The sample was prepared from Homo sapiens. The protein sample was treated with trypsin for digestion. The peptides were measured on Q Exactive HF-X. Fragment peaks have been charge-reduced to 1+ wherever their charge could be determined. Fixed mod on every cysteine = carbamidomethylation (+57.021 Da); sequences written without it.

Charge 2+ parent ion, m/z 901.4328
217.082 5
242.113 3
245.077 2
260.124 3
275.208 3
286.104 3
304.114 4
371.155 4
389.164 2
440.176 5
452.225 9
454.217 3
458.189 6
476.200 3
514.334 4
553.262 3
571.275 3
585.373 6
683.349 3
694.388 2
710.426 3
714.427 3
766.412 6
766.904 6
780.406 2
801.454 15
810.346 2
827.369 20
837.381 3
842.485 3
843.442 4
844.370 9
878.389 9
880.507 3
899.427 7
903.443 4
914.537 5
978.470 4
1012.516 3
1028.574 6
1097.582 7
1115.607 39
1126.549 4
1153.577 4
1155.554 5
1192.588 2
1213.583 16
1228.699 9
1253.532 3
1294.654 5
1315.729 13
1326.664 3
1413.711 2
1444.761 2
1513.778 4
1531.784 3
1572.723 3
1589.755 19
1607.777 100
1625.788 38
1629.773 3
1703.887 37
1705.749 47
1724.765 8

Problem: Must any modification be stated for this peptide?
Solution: Yes. The peptide carries the following: phosphorylation on S14.

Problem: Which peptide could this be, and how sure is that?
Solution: TASESISNLSEAGS[+79.9663]IKK (almost certain, 99%)

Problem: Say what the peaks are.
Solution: 1115.607 -> y11-H3PO4 | 1213.583 -> y11 | 801.454 -> y8-H3PO4 | 1315.729 -> y13-H3PO4 | 1228.699 -> y12-H3PO4 | 899.427 -> y8 | 1028.574 -> y10-H3PO4 | 458.189 -> b5-H2O | 585.373 -> y6-H3PO4 | 914.537 -> y9-H3PO4 | 1126.549 -> y10 | 371.155 -> b4-H2O | 903.443 -> b9 | 304.114 -> SES internal | 514.334 -> y5-H3PO4 | 1531.784 -> y15-H3PO4 | 242.113 -> b3-H2O | 1326.664 -> y12 | 476.200 -> b5 | 275.208 -> y2 | 260.124 -> b3 | 1629.773 -> y15 | 286.104 -> SES-H2O internal | 571.275 -> b6-H2O | 683.349 -> y6 | 1012.516 -> y9 | 1413.711 -> y13 | 1444.761 -> y14-H3PO4 | 389.164 -> b4